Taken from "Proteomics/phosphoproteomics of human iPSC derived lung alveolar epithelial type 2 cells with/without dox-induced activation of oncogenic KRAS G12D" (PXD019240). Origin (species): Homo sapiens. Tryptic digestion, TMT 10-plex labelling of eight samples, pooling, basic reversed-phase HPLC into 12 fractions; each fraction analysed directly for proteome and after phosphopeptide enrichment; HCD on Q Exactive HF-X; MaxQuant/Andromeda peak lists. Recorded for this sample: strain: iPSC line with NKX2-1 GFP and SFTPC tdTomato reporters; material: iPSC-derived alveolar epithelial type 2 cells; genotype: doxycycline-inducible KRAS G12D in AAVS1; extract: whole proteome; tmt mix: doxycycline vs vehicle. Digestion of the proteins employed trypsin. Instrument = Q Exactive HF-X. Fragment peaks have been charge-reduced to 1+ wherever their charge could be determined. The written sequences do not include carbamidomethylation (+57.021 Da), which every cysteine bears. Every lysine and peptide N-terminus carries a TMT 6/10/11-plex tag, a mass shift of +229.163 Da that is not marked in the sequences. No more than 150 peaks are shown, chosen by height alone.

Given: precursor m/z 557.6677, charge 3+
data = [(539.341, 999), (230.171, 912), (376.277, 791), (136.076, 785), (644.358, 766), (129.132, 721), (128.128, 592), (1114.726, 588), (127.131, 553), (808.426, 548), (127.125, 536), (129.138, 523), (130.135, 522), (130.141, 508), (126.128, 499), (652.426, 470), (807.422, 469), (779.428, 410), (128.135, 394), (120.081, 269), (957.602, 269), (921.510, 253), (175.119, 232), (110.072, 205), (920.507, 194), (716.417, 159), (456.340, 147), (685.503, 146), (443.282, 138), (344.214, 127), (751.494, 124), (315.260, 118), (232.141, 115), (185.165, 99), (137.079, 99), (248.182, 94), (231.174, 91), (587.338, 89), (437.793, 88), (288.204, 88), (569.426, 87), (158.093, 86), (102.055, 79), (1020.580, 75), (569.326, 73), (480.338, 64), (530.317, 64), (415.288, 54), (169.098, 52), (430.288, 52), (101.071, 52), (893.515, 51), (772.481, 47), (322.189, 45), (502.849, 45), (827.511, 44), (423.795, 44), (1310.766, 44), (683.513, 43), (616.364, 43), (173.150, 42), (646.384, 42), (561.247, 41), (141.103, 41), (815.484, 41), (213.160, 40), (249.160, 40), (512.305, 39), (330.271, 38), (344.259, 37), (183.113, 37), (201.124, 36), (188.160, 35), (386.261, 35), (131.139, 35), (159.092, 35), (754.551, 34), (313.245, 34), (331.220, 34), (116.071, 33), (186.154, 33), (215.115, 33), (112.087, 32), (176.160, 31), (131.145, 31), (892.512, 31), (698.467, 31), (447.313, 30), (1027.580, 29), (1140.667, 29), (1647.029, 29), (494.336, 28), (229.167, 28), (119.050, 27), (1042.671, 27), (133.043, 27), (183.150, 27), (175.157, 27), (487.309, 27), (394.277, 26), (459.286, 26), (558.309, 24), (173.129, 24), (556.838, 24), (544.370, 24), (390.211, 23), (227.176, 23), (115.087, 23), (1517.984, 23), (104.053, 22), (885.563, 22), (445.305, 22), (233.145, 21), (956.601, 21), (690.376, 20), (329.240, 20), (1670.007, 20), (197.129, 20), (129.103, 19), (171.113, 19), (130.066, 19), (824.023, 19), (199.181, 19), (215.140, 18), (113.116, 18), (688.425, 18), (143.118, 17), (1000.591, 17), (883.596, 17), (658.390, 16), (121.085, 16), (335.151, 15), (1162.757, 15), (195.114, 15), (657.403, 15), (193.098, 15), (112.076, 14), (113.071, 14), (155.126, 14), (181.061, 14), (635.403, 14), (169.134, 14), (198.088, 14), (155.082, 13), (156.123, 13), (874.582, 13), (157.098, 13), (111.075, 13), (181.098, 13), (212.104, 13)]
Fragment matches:
376.277: y1
539.341: y2
652.426: y3
751.494: y4
344.214: b1
443.282: b2
530.317: b3
587.338: b4
644.358: b5
807.422: b6
920.507: b7
635.403: y3-NH3
1310.766: y10-NH3
512.305: b3-H2O
569.326: b4-H2O
415.288: a2
616.364: a5
779.428: a6
892.512: a7
185.165: int LV-CO
213.160: int LV
136.076: imm(Y)
230.171: tag ion
126.128: reporter ion
127.125: reporter ion
127.131: reporter ion
128.128: reporter ion
128.135: reporter ion
129.132: reporter ion
129.138: reporter ion
130.135: reporter ion
130.141: reporter ion
131.139: reporter ion
131.145: reporter ion
137.079: imm(Y) isotope
231.174: tag ion isotope
Assignment: NVSGGYLVLYK, 99%
Mass error: +0.2 ppm; Intensity explained: 66%; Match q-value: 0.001; Stretches of unproven order: none